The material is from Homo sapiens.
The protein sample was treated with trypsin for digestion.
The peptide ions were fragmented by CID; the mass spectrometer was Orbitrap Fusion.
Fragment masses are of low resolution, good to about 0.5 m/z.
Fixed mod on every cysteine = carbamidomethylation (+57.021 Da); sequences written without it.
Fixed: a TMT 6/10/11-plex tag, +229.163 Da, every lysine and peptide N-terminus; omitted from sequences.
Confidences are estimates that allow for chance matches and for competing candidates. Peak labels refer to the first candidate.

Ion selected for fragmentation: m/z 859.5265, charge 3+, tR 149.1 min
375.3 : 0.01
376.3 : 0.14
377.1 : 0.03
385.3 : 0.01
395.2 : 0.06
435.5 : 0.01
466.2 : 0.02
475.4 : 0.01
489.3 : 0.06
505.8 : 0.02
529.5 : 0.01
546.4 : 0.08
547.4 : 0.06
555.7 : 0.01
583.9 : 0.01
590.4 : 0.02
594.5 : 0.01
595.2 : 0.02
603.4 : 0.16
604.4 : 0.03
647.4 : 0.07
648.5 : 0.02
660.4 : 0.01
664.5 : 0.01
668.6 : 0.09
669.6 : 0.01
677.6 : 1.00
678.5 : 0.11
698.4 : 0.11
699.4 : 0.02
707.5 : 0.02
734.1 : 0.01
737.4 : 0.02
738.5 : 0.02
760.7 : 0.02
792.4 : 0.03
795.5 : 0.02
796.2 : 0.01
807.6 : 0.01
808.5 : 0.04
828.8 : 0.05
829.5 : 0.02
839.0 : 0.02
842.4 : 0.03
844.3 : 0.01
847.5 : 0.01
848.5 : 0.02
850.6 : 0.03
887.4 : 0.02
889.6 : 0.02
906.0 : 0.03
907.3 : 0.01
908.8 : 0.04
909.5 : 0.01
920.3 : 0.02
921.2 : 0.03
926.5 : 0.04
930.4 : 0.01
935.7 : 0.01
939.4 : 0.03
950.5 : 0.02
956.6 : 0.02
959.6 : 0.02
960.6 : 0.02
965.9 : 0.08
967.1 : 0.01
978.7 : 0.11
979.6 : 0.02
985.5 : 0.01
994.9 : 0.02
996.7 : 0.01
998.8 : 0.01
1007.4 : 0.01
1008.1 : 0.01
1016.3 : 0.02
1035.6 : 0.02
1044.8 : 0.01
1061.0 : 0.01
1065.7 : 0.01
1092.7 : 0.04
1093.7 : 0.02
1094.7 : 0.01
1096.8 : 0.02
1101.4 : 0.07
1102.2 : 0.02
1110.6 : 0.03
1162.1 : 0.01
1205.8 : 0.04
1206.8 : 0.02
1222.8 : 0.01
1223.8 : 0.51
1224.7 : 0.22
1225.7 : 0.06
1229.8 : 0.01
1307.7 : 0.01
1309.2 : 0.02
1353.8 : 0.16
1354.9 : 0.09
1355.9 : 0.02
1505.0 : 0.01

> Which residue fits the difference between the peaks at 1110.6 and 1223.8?
The two peaks differ by 113.2; this matches leucine or isoleucine (L/I), residue mass 113.1.

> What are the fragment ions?
376.3,y1 +K
489.3,y2 +L
546.4,y3 +G
647.4,y4 +T
959.6,y7 +AQL
1353.8,y11
677.6,y11^2+
698.4,b4
1110.6,b8
1223.8,b9 +I
965.9,b16^2+
1016.3,b17^2+ +T
1101.4,b19^2+ +GL
668.6,y11-H2O^2+
1205.8,b9-H2O
377.1,y1 13C
648.5,y4 13C
699.4,b4 13C
960.6,y7 13C
1206.8,b9-H2O 13C
1224.7,b9 13C
1354.9,y11 13C

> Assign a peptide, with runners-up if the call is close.
LELIPDVTIPPSIAQLTGLK (0.99)

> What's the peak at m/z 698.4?
m/z 698.4: b4, the first 4 residues (LELI), charge 1+.

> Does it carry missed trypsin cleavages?
No.

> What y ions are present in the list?
y1, y2, y3, y4, y7 and y11.